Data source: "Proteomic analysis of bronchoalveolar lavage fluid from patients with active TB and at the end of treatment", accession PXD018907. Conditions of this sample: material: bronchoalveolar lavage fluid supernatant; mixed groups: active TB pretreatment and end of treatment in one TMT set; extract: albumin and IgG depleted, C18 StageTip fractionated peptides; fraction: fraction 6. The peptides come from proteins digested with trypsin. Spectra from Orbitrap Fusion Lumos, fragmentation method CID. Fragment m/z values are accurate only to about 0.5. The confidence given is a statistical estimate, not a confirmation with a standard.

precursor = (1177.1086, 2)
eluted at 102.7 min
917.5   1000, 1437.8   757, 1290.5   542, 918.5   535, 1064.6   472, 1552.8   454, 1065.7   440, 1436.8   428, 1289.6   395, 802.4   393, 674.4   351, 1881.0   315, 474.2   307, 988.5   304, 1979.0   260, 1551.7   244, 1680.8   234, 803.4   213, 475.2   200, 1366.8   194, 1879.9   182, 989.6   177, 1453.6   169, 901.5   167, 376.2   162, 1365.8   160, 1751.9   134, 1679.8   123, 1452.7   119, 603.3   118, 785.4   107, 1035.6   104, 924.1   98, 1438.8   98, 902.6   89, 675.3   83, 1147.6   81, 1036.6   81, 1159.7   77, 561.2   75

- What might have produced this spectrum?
  (+229.16)-EDSLQDAWDYVQAQVK(+229.16) [almost certain, 99%]

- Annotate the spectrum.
  376.2: y1 | 603.3: y3 | 674.4: y4 | 901.5: y6 | 1064.6: y7 | 1365.8: y9 | 1436.8: y10 | 1879.9: y14 | 474.2: b2 | 561.2: b3 | 917.5: b6 | 988.5: b7 | 1289.6: b9 | 1452.7: b10 | 785.4: b5-17 or y5-17 | 802.4: b5 or y5 | 1551.7: b11 or y11 | 1679.8: b12 or y12 | 675.3: y4 iso1 | 902.6: y6 iso1 | 918.5: b6 iso1 | 989.6: b7 iso1

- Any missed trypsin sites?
  None.

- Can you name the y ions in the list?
  y1, y3, y4, y6, y7, y9, y10 and y14.